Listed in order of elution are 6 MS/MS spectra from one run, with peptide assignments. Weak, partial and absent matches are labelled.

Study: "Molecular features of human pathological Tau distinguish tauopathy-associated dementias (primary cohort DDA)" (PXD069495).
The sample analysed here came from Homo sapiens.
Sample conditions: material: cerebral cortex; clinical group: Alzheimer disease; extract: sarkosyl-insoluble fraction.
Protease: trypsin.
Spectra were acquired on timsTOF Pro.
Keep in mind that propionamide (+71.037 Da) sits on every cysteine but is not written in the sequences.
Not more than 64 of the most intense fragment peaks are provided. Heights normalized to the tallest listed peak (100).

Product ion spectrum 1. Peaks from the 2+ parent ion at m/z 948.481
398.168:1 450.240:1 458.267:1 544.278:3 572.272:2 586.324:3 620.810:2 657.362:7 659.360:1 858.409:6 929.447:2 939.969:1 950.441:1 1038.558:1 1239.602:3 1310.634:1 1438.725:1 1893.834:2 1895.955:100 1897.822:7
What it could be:
- IKTDGAAPNVAPSDVGGGGGR - 90%
Chemical formula: C78H130N26O29 | Calculated mass: 1894.9497 Da | Species: Homo sapiens | Neutral mass: 1894.947 Da | Order not fixed by the main ion series: I1-D4, G5-A6, P8-V10, P12-R21
Peak labels: 858.409 (y10+), 929.447 (y11+), 1239.602 (y14+), 1310.634 (y15+), 1438.725 (y17+), 458.267 (b4+), 586.324 (b6+), 657.362 (b7+), 1038.558 (b11+), 939.969 (prec-NH3++), 1895.955 (prec+)

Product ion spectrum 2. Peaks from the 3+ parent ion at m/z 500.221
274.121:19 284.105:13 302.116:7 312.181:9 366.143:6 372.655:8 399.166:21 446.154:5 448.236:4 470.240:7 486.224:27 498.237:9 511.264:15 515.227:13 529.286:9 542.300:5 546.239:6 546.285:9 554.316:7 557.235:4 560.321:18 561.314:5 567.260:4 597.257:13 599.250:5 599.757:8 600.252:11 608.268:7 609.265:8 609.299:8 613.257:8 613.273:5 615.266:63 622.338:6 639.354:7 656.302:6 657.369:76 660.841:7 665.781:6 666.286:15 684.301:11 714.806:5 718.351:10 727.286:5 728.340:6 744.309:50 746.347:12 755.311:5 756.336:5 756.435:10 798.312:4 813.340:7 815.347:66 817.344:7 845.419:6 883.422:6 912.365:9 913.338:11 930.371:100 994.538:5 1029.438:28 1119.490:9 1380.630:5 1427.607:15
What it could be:
- APDWVDAEECHR - 99%
Chemical formula: C63H91N19O22S | Calculated mass: 1497.6307 Da | Species: Homo sapiens | Neutral mass: 1497.641 Da | Order not fixed by the main ion series: H11-R12
Peak labels: 312.181 (y2+), 486.224 (y3+), 615.266 (y4+), 744.309 (y5+), 372.655 (y5++), 815.347 (y6+), 930.371 (y7+), 1029.438 (y8+), 515.227 (y8++), 608.268 (y9++), 665.781 (y10++), 1427.607 (y11+), 684.301 (b6+), 597.257 (y4-H2O+), 727.286 (y5-NH3+), 798.312 (y6-NH3+), 399.166 (y6-H2O++), 912.365 (y7-H2O+), 913.338 (y7-NH3+), 599.250 (y9-H2O++), 599.757 (y9-NH3++), 666.286 (b6-H2O+), 656.302 (a6+), 302.116 (int DW), 498.237 (int PDWV)

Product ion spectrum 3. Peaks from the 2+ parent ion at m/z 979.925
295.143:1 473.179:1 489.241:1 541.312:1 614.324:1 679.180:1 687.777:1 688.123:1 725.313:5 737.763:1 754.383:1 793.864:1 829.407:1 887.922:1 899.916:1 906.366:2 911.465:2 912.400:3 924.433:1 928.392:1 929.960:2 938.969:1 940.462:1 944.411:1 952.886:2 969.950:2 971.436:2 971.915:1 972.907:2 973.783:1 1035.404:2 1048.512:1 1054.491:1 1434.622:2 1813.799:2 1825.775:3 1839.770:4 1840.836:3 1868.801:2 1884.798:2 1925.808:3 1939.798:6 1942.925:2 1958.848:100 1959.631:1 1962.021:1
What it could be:
- FTFEEAAKECENQDAR - 90%
Chemical formula: C82H123N23O31S | Calculated mass: 1957.8476 Da | Species: Homo sapiens | Neutral mass: 1957.835 Da | Order not fixed by the main ion series: F1-E4, E5-A6, A7-K8, C10-N12, Q13-R16
Peak labels: 489.241 (y4+), 906.366 (y7+), 1035.404 (y8+), 1434.622 (y12+), 725.313 (b6+), 924.433 (b8+), 971.436 (prec-NH3++), 1958.848 (prec+)

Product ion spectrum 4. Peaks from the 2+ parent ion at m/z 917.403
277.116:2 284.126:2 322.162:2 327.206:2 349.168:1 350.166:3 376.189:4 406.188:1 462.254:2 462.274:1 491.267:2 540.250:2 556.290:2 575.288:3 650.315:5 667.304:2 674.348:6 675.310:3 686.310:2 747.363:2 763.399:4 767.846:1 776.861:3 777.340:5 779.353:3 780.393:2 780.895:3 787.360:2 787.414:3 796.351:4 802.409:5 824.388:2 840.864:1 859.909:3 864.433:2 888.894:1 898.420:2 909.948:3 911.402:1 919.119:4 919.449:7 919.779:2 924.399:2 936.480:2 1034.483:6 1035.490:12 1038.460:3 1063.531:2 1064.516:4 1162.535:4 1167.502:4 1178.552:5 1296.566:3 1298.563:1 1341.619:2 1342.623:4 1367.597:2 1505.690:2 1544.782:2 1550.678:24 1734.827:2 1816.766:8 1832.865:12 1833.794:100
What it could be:
- GPEPSAQEQMEGMLCR - 99%
Chemical formula: C73H120N22O27S3 | Calculated mass: 1832.7855 Da | Species: Homo sapiens | Neutral mass: 1832.791 Da | Order not fixed by the main ion series: P2-E3, P4-Q7, G12-M13, C15-R16
Peak labels: 349.168 (y2+), 462.254 (y3+), 650.315 (y5+), 779.353 (y6+), 1038.460 (y8+), 1167.502 (y9+), 1550.678 (y13+), 888.894 (y15++), 284.126 (b3+), 667.304 (b7+), 796.351 (b8+), 924.399 (b9+), 1833.794 (prec+)

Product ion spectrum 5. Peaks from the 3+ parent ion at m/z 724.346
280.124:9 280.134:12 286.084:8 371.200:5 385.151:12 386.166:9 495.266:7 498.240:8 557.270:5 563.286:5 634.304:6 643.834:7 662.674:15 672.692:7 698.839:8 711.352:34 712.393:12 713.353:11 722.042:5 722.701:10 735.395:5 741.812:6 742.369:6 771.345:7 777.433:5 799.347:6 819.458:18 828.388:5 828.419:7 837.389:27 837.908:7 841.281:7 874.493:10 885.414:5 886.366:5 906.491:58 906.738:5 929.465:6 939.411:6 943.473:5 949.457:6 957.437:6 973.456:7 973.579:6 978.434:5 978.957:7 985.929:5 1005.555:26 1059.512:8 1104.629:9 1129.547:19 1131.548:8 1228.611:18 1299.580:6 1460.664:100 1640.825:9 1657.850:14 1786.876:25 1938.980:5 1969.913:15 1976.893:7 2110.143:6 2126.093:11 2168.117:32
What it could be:
- (-17.03)-QCVINVPSLCGM(+15.99)DHTEKR - 60%
Neutral mass: 2170.016 Da
Peak labels: 1460.664 (y12+), 837.389 (y14++), 1786.876 (y15+), 943.473 (y16++), 286.084 (b2+), 385.151 (b3+), 498.240 (b4+), 711.352 (b6+), 828.388 (y14-H2O++), 885.414 (y15-NH3++)

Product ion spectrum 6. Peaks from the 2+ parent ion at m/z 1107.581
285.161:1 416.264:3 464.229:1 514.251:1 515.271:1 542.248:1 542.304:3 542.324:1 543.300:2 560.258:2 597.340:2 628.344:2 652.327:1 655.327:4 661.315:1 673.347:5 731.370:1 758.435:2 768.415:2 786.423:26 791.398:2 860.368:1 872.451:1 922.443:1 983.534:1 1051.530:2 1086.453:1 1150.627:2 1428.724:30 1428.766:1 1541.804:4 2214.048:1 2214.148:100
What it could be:
- LPVMTMIPDVDCLLWAIGR - 60%
Neutral mass: 2213.147 Da
Peak labels: 416.264 (y4+), 1428.724 (y12+), 1541.804 (y13+), 542.304 (b5+), 673.347 (b6+), 786.423 (b7+), 655.327 (b6-H2O+), 768.415 (b7-H2O+), 758.435 (a7+), 2214.148 (prec+), 560.258 (int PVMTM)